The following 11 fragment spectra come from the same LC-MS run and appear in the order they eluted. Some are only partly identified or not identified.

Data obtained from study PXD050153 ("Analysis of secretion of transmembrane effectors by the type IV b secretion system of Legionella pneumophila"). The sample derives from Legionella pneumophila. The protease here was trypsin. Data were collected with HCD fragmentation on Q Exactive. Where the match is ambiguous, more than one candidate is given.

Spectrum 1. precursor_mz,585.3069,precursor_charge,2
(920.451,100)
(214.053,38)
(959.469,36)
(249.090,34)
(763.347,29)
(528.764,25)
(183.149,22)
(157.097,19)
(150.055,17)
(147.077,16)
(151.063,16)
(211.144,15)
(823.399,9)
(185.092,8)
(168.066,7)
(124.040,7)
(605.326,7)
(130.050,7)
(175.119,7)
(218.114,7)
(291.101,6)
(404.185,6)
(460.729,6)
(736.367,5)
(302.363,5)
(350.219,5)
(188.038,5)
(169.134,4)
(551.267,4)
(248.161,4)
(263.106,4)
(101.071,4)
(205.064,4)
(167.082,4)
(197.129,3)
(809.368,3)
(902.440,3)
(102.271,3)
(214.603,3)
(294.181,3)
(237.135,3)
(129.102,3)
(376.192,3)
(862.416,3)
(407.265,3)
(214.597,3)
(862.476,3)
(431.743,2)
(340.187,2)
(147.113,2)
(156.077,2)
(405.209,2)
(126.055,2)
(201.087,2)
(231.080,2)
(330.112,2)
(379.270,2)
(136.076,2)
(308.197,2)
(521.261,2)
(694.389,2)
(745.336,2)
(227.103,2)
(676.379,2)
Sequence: LPPVPDSSQ[+0.9840]TK 0.95
Precursor error: +1.4 ppm | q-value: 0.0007 | Residues whose order the peaks leave open: P5-D6, S7-Q9
Assigned peaks: 147.11: y1, 248.16: y2, 551.27: y5, 763.35: y7, 862.42: y8, 959.47: y9, 528.76: y10^2+, 211.14: b2, 308.20: b3, 407.27: b4, 129.10: y1-H2O, 745.34: y7-H2O, 183.15: a2, 379.27: a4, 294.18: internal PPV

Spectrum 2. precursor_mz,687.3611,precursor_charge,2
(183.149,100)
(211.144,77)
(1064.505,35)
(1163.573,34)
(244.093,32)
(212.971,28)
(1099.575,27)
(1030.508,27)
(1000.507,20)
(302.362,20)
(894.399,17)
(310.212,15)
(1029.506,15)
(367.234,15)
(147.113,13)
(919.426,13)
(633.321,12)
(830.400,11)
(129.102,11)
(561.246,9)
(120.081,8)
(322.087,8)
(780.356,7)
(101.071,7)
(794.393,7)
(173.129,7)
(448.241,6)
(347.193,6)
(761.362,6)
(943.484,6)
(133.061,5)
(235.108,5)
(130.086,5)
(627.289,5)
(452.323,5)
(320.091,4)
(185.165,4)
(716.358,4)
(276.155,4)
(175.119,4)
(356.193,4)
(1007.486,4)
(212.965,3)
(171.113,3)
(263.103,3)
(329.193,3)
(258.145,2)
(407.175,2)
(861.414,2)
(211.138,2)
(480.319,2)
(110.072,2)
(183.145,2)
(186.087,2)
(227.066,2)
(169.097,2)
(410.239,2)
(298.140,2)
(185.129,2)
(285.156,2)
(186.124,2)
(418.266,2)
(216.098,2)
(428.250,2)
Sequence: PIVGLNM[+15.9949]GQTAEK 0.99
Precursor error: +4.1 ppm | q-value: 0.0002 | Residues whose order the peaks leave open: P1-I2, G8-Q9
Assigned peaks: 147.11: y1, 276.16: y2, 347.19: y3, 448.24: y4, 633.32: y6, 780.36: y7, 894.40: y8, 1007.49: y9, 1064.51: y10, 1163.57: y11, 211.14: b2, 310.21: b3, 367.23: b4, 480.32: b5, 129.10: y1-H2O, 130.09: y1-NH3, 258.15: y2-H2O, 716.36: y7-CH4SO, 830.40: y8-CH4SO, 943.48: y9-CH4SO, 1000.51: y10-CH4SO, 1099.58: y11-CH4SO, 183.15: a2, 452.32: a5, 171.11: internal GL, 186.09: internal GQ, 285.16: internal GLN, 101.07: imm Q

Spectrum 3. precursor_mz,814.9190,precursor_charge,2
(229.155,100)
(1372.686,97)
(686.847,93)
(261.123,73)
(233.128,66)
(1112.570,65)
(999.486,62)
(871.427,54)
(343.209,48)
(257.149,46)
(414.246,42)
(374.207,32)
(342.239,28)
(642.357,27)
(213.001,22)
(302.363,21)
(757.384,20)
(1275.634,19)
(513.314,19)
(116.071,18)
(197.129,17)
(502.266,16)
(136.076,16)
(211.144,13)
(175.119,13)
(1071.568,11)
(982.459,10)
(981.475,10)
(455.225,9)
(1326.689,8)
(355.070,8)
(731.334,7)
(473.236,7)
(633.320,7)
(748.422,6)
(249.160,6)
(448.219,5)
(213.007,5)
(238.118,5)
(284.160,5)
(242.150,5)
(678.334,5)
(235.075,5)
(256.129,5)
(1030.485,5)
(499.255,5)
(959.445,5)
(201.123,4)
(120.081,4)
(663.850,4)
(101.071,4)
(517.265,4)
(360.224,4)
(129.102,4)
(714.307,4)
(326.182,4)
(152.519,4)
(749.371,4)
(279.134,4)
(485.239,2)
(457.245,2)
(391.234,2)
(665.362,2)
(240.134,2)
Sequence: IE[+14.0157]PYLQNDEVAPAR 0.90
Precursor error: +1.8 ppm | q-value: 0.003 | Residues whose order the peaks leave open: I1-E2, P12-A13
Assigned peaks: 175.12: y1, 343.21: y3, 414.25: y4, 513.31: y5, 642.36: y6, 757.38: y7, 871.43: y8, 999.49: y9, 1112.57: y10, 1275.63: y11, 1372.69: y12, 686.85: y12^2+, 257.15: b2, 517.27: b4, 326.18: y3-NH3, 981.48: y9-H2O, 982.46: y9-NH3, 678.33: y12-NH3^2+, 749.37: y13-H2O^2+, 499.26: b4-H2O, 229.16: a2, 233.13: internal PY-CO, 240.13: internal APA, 242.15: internal LQ, 261.12: internal PY, 374.21: internal PYL, 502.27: internal PYLQ, 731.33: internal PYLQND, 101.07: imm Q, 136.08: imm Y

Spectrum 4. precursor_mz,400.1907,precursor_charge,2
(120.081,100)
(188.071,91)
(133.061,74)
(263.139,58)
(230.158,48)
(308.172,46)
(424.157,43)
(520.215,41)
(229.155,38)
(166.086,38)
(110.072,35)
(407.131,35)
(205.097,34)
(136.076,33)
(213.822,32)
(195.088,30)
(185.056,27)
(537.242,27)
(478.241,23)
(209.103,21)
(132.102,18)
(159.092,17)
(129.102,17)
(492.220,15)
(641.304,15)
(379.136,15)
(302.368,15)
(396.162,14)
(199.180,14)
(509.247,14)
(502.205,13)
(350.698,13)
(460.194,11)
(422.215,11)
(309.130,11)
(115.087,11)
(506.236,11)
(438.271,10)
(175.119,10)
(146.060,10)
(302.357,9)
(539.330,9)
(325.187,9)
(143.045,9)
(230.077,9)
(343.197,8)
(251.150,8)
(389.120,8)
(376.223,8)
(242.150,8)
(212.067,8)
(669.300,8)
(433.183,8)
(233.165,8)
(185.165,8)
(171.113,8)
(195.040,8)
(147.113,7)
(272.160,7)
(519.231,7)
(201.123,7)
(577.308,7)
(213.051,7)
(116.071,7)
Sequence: DNGHLPF 0.90
Precursor error: +1.0 ppm | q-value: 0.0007 | Residues whose order the peaks leave open: D1-N2, G3-H4
Assigned peaks: 166.09: y1, 263.14: y2, 376.22: y3, 230.08: b2, 424.16: b4, 537.24: b5, 212.07: b2-H2O, 213.05: b2-NH3, 407.13: b4-NH3, 519.23: b5-H2O, 520.22: b5-NH3, 396.16: a4, 509.25: a5, 308.17: internal GHL, 309.13: internal NGH, 422.22: internal NGHL, 110.07: imm H, 120.08: imm F

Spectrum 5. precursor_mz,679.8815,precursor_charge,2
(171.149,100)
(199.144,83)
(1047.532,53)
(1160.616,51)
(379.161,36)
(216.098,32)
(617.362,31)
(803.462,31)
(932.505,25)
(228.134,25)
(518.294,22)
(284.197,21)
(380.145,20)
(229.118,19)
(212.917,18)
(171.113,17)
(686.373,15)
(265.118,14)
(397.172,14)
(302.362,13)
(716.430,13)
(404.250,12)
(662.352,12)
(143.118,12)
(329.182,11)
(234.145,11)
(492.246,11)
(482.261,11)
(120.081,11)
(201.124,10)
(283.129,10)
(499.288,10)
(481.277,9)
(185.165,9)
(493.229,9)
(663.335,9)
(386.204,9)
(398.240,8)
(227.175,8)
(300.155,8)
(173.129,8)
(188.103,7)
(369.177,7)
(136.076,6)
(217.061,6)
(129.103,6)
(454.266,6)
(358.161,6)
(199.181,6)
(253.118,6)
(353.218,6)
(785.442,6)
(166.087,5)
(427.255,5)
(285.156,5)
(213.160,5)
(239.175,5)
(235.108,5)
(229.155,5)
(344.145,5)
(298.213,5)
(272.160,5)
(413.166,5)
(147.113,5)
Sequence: VVIDESVVNGLSK 0.99
Precursor error: +2.3 ppm | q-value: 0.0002 | Residues whose order the peaks leave open: G10-L11
Assigned peaks: 147.11: y1, 234.15: y2, 404.25: y4, 518.29: y5, 617.36: y6, 716.43: y7, 803.46: y8, 932.51: y9, 1047.53: y10, 1160.62: y11, 199.14: b2, 427.26: b4, 129.10: y1-H2O, 171.15: a2, 143.12: internal GL-CO, 171.11: internal GL, 173.13: internal LS-CO, 185.17: internal VI-CO, 201.12: internal LS, 213.16: internal VI, 229.12: internal ID, 285.16: internal NGL, 358.16: internal IDE

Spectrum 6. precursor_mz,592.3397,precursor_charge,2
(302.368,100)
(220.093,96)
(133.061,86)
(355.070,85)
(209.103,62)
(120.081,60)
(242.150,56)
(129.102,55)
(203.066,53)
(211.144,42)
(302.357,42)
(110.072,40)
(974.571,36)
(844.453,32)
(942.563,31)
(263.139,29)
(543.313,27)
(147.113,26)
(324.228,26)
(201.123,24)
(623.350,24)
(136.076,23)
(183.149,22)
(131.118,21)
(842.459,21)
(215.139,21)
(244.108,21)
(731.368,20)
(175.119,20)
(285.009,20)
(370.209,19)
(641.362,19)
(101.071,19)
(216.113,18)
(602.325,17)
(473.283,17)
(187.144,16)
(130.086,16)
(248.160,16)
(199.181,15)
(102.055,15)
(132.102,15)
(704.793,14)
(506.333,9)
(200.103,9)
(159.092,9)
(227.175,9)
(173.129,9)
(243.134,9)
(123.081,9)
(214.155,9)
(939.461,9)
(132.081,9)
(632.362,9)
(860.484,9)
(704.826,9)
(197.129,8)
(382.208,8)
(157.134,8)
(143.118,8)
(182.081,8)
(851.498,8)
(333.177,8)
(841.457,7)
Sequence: LQQASLPLLSN 0.99
Precursor error: +3.4 ppm | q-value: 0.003 | Residues whose order the peaks leave open: L1-Q2, A4-L6, P7-L8
Assigned peaks: 133.06: y1, 220.09: y2, 333.18: y3, 543.31: y5, 242.15: b2, 370.21: b3, 641.36: b6, 851.50: b8, 203.07: y2-NH3, 623.35: b6-H2O, 214.16: a2, 324.23: internal LPL, 101.07: imm Q

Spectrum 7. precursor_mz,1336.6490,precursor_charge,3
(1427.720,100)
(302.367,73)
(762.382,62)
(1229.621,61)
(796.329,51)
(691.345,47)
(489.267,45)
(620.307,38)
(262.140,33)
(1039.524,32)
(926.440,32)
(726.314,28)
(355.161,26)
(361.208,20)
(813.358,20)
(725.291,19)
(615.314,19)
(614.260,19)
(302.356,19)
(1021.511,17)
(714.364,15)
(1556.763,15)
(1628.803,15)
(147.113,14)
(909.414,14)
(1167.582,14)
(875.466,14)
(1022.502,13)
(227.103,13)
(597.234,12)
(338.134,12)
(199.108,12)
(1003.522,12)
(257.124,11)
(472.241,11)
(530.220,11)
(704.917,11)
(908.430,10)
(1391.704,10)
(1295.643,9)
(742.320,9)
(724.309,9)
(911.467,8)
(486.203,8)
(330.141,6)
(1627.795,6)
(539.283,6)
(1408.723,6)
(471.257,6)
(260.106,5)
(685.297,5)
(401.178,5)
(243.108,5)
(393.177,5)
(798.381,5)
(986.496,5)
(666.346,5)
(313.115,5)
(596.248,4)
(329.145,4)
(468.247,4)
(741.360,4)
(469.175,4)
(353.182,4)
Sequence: QPEMQQALIQQLQNSQGQSNQAEPTPEQIAAMQVDK at M+1 0.90
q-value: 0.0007 | Residues whose order the peaks leave open: Q1-E3, Q13-Q21, P24-T25, P26-E27
Assigned peaks: 147.11: y1, 262.14: y2, 361.21: y3, 489.27: y4, 620.31: y5, 691.35: y6, 762.38: y7, 875.47: y8, 1003.52: y9, 1229.62: y11, 615.31: y11^2+, 1427.72: y13, 714.36: y13^2+, 1556.76: y14, 1627.80: y15, 355.16: b3, 486.20: b4, 614.26: b5, 742.32: b6, 813.36: b7, 926.44: b8, 1039.52: b9, 1167.58: b10, 1295.64: b11, 1408.72: b12, 471.26: y4-H2O, 472.24: y4-NH3, 986.50: y9-NH3, 338.13: b3-NH3, 469.18: b4-NH3, 596.25: b5-H2O, 597.23: b5-NH3, 724.31: b6-H2O, 725.29: b6-NH3, 796.33: b7-NH3, 908.43: b8-H2O, 909.41: b8-NH3, 1021.51: b9-H2O, 1022.50: b9-NH3, 1391.70: b12-NH3, 199.11: internal PT, 227.10: internal PE, 243.11: internal QN, 257.12: internal QQ, 260.11: internal MQ, 329.15: internal QAE, 330.14: internal QNS, 401.18: internal SQGQ, 468.25: internal PEQI, 539.28: internal PEQIA, 666.35: internal PTPEQI, 685.30: internal PEMQQA, 1628.80: y15 isotope

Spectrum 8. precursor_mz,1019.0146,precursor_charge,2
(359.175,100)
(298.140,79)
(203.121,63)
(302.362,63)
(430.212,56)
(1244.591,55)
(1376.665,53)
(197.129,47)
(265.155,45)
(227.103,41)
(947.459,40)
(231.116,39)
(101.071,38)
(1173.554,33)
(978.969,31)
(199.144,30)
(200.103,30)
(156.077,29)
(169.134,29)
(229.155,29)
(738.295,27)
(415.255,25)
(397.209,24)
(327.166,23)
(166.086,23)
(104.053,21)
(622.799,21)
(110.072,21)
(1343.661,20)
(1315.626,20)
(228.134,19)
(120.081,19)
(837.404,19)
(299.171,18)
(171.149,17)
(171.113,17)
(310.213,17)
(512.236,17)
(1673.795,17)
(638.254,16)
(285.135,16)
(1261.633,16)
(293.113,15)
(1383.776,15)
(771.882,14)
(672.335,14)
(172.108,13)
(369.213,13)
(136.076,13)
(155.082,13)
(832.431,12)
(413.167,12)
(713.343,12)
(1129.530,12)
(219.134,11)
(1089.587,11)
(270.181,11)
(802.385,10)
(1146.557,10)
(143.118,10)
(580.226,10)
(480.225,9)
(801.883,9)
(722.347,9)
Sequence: MVQAPVIHVNGDDPEAVVF 0.99
Precursor error: +5.4 ppm | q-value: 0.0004 | Residues whose order the peaks leave open: M1-V2, P5-N10, G11-D12, P14-E15
Assigned peaks: 166.09: y1, 265.16: y2, 231.12: b2, 359.18: b3, 430.21: b4, 1089.59: b10, 1261.63: b12, 1376.67: b13, 801.88: b15^2+, 1673.80: b16, 837.40: b16^2+, 203.12: a2, 270.18: internal AVV, 298.14: internal PEA, 299.17: internal VQA, 310.21: internal PVI, 397.21: internal PEAV, 413.17: internal DPEA, 101.07: imm Q, 104.05: imm M, 110.07: imm H, 120.08: imm F, 802.39: b15^2+ isotope

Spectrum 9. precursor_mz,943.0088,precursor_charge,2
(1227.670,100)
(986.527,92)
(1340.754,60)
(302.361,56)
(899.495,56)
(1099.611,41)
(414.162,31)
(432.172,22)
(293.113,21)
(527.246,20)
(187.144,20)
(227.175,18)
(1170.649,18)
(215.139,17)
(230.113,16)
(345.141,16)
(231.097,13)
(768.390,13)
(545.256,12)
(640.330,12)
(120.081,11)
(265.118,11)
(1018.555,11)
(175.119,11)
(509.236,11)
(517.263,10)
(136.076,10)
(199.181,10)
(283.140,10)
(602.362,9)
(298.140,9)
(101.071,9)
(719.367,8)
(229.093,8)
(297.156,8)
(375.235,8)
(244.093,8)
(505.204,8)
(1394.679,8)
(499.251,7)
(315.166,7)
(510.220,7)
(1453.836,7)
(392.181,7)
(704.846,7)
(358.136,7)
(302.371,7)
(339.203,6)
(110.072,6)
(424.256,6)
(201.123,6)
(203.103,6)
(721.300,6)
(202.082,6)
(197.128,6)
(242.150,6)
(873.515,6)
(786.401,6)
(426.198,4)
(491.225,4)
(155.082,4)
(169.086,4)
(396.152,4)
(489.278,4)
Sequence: TQ[+0.9840]NSILGAISPAELNSIR 0.80; alternatively TQN[+0.9840]SILGAISPAELNSIR 0.15
Assigned peaks, assuming the first: 175.12: y1, 375.24: y3, 489.28: y4, 602.36: y5, 1099.61: y10, 1170.65: y11, 1227.67: y12, 1340.75: y13, 1453.84: y14, 231.10: b2, 345.14: b3, 432.17: b4, 545.26: b5, 786.40: b8, 414.16: b4-H2O, 527.25: b5-H2O, 640.33: b6-H2O, 768.39: b8-H2O, 203.10: a2, 517.26: a5, 199.18: internal IL-CO, 201.12: internal SI, 202.08: internal NS, 227.18: internal IL, 242.15: internal LGA, 244.09: internal Q[+0.9840]N, 297.16: internal NSI-H2O, 298.14: internal PAE, 315.17: internal NSI

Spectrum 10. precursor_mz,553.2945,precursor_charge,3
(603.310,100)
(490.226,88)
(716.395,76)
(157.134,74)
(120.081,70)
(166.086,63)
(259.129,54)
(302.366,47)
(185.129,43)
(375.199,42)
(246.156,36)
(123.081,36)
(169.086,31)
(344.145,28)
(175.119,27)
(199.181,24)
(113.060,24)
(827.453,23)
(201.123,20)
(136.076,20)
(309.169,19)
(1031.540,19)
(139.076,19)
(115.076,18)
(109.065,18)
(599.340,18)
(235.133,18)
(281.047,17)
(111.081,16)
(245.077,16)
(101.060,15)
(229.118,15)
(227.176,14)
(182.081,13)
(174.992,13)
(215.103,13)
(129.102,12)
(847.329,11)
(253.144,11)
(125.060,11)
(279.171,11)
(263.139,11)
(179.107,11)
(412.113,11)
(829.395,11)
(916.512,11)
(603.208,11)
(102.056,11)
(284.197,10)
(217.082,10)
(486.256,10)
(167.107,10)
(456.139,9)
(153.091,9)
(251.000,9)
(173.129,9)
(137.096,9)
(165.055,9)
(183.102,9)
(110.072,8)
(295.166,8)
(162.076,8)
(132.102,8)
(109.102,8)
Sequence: AIVDEVDSILIDEAR 0.99
Precursor error: +2.8 ppm | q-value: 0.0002 | Residues whose order the peaks leave open: A1-I2, D4-V6
Assigned peaks: 175.12: y1, 246.16: y2, 375.20: y3, 490.23: y4, 603.31: y5, 716.40: y6, 916.51: y8, 1031.54: y9, 185.13: b2, 284.20: b3, 829.40: b8, 157.13: a2, 344.15: internal VDE, 102.06: imm E

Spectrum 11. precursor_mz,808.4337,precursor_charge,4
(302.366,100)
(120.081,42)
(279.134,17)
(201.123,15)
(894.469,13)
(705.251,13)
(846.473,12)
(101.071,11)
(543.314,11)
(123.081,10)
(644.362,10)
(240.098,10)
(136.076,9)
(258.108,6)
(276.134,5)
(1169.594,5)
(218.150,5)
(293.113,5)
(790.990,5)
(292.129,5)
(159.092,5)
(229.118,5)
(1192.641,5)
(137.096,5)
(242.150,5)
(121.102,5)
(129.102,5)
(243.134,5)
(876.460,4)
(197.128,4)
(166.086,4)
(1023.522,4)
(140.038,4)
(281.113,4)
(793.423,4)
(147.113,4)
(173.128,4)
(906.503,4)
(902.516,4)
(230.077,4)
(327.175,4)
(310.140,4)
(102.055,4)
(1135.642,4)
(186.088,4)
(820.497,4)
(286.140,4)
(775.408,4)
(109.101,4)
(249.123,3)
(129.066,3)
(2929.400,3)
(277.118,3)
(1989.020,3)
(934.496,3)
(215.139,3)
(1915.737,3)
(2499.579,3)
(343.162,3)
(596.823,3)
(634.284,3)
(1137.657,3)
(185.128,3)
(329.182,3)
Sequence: DNILHSLTFQEQILEALEHQILTPVEAK at M+1 0.85
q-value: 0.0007 | Residues whose order the peaks leave open: D1-N2, L4-L7, F9-Q10, E11-Q12, I13-E18, H19-L22, P24-E26
Assigned peaks: 147.11: y1, 218.15: y2, 543.31: y5, 644.36: y6, 1135.64: y10, 902.52: y16^2+, 230.08: b2, 343.16: b3, 793.42: b7, 894.47: b8, 1169.59: b10, 129.10: y1-H2O, 201.12: y2-NH3, 329.18: y3-H2O, 775.41: b7-H2O, 876.46: b8-H2O, 1023.52: b9-H2O, 101.07: imm Q, 102.06: imm E, 120.08: imm F